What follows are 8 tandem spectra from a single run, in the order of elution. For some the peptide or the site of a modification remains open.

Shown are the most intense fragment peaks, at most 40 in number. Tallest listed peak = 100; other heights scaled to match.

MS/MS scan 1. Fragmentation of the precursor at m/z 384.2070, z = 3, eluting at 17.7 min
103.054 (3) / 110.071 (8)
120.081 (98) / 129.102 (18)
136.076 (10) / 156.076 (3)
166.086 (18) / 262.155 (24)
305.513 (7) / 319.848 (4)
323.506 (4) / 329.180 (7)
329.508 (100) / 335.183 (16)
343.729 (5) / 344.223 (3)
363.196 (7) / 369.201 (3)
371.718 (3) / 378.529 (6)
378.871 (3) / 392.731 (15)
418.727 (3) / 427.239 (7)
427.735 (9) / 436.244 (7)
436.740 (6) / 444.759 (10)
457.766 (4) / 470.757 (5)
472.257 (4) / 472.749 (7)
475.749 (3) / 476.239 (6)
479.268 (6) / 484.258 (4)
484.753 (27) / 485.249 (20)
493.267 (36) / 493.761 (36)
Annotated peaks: 120.081 = F immonium, 166.086 = y1+, 378.529 = p-NH3+++, 392.731 = b6++, 427.239 = b7-H2O++, 427.735 = b7-NH3++, 436.244 = b7++, 484.258 = b8-H2O++, 484.753 = b8-NH3++, 493.267 = b8++
Putative peptide: RRRLSDSNF
ID confidence: leaning

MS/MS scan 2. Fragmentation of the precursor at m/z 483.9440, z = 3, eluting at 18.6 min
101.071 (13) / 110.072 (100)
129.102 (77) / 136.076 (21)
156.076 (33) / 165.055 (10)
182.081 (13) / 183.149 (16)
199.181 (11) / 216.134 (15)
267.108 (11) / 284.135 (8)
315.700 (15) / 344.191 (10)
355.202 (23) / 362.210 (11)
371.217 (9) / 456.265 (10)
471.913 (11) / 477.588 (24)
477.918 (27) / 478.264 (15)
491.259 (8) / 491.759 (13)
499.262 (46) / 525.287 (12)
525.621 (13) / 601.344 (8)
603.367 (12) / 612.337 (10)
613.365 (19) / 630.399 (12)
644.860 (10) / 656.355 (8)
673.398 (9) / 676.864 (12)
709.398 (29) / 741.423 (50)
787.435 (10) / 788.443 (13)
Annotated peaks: 101.071 = Q immonium, 110.072 = H immonium, 156.076 = y1+, 199.181 = a2+, 216.134 = int(SK), 267.108 = y2-NH3+, 284.135 = y2+, 344.191 = int(SKQ), 355.202 = y6++, 362.210 = b6-H2O++, 371.217 = b6++, 478.264 = p-NH3+++, 499.262 = y4+, 613.365 = b5+, 709.398 = y6+, 741.423 = b6+
Putative peptide: LIRETQPISKQH
ID confidence: confident
PTMs: none; Explained intensity: 52%

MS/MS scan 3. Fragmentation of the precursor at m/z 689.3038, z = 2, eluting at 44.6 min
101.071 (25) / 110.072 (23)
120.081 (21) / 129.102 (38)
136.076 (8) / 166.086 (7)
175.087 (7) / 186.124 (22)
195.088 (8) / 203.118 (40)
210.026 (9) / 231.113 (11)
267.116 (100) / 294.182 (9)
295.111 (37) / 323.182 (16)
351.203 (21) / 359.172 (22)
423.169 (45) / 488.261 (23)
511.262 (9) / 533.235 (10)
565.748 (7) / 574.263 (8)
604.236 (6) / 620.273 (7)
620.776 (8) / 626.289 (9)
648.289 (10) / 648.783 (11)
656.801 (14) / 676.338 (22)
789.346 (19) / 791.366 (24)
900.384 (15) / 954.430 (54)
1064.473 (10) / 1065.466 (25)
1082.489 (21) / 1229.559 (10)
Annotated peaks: none
Putative peptide: not identified
Several fragments fit a peptide of similar m/z: M(+15.99)FQYDSTHGKF (2+, m/z 688.80): 166.086 = y1+, 294.182 = y2+, 295.111 = b2+, 351.203 = y3+, 423.169 = b3+, 488.261 = y4+, 676.338 = y6+, 791.366 = y7+, 954.430 = y8+, 1082.489 = y9+, 1229.559 = y10+

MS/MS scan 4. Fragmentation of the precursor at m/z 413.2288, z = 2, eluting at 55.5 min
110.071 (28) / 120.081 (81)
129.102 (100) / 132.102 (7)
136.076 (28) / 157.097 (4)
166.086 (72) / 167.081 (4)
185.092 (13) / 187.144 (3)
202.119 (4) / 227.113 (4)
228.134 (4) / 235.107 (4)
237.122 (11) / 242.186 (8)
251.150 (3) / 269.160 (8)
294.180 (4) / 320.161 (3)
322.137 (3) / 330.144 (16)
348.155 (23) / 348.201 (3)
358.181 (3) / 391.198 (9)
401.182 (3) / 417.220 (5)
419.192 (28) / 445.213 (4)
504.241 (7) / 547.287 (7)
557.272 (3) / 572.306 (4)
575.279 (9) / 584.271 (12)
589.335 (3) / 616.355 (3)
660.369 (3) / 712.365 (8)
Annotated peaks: 120.081 = F immonium, 136.076 = Y immonium, 157.097 = int(PS-CO), 166.086 = y1+, 167.081 = int(PS-H2O), 185.092 = int(PS), 235.107 = int(YA), 237.122 = y2+, 242.186 = b2+, 322.137 = int(SYA), 330.144 = int(PSY-H2O), 348.155 = int(PSY), 419.192 = int(PSYA), 572.306 = b5-NH3+, 584.271 = y5+, 589.335 = b5+, 660.369 = b6+, 712.365 = y6+
Putative peptide: LKPSYAF
ID confidence: tentative

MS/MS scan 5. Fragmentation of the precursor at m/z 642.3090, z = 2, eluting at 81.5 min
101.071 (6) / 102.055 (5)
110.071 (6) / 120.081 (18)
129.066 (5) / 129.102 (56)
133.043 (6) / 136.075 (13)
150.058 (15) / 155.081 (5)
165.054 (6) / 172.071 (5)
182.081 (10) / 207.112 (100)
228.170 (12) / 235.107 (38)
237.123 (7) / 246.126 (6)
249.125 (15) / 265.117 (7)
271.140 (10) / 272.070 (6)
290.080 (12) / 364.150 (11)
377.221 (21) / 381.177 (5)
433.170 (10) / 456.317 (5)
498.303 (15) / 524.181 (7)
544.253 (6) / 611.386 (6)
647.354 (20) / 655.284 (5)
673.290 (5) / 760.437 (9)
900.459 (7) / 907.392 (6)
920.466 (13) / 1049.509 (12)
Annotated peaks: none
Putative peptide: none found

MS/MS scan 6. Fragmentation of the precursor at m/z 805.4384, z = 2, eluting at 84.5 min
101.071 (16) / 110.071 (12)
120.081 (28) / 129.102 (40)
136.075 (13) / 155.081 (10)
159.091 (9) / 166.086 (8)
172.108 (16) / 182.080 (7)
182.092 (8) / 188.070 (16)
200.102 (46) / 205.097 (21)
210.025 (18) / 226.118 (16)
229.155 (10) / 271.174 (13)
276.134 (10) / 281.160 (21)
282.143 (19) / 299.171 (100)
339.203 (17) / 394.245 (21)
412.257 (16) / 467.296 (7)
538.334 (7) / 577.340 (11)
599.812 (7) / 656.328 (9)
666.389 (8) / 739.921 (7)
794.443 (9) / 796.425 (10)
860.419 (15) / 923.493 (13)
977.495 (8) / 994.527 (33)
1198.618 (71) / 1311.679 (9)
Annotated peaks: 101.071 = a1+, 159.091 = W immonium, 172.108 = a2+, 182.092 = b2-H2O+, 200.102 = b2+, 205.097 = y1+, 226.118 = int(PQ), 271.174 = a3+, 276.134 = y2+, 281.160 = b3-H2O+, 282.143 = b3-NH3+, 299.171 = b3+, 339.203 = int(LPQ), 394.245 = b4-H2O+, 412.257 = b4+, 467.296 = int(PQIK), 538.334 = int(PQIKA), 599.812 = y10++, 666.389 = int(PQIKAQ), 796.425 = p-H2O++, 860.419 = y7+, 1198.618 = y10+
Putative peptide: QAVLPQIKAQQEAW
ID confidence: fairly confident
PTMs: none; Explained intensity: 64%

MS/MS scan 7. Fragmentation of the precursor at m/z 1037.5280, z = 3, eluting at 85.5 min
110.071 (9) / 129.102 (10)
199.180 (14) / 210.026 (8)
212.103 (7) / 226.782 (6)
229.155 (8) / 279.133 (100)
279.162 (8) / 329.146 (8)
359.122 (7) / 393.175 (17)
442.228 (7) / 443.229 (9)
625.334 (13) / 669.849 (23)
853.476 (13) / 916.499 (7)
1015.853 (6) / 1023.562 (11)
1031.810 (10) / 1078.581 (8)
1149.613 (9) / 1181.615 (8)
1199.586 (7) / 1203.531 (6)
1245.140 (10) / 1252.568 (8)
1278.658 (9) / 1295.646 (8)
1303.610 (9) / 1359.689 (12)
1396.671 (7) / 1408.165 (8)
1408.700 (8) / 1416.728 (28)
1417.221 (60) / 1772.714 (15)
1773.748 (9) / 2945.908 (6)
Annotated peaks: 199.180 = a2+, 279.133 = y2+, 393.175 = y3+, 442.228 = int(EKSP), 916.499 = b18++, 1023.562 = b20++, 1078.581 = b11+, 1149.613 = b12+, 1245.140 = b24++, 1278.658 = b13+, 1295.646 = b25++, 1359.689 = b26++, 1416.728 = b27++, 1417.221 = b27++ M+1
Putative peptide: LIGGGREPQGLAEKSPLQTIGEEQTQNPY
ID confidence: fairly confident
PTMs: none; Explained intensity: 56%

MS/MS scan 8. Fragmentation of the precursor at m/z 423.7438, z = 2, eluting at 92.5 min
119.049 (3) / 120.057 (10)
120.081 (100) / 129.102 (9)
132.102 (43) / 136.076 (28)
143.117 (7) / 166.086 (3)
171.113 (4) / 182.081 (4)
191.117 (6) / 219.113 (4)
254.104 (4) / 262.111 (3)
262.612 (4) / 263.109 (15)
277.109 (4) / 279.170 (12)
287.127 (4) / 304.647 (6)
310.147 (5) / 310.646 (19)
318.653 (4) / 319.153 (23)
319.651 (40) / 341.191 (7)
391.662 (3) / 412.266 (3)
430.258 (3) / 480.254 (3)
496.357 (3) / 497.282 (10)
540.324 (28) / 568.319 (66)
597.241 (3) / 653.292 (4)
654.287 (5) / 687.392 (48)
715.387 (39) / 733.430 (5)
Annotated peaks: 120.081 = F immonium, 132.102 = y1+, 191.117 = int(AF-CO), 219.113 = int(AF), 279.170 = y2+, 341.191 = b3+, 480.254 = b5-NH3+, 497.282 = b5+, 540.324 = a6+, 568.319 = b6+, 687.392 = a7+, 715.387 = b7+, 733.430 = y7+
Putative peptide: (+42.01)-AARVGAFL
ID confidence: fairly confident
PTMs: acetylation on the N-terminus; Explained intensity: 63%

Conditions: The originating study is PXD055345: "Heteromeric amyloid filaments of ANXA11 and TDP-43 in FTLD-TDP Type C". Sampled organism(s): Homo sapiens. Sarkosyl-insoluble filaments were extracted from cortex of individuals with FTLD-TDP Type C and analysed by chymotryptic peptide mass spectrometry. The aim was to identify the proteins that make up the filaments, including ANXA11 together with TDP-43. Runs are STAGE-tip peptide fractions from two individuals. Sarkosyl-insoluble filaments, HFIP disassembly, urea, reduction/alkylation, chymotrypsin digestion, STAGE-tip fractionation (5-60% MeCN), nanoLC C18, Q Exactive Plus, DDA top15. Digestion protease: chymotrypsin. Spectra from Q Exactive Plus, fragmentation method HCD.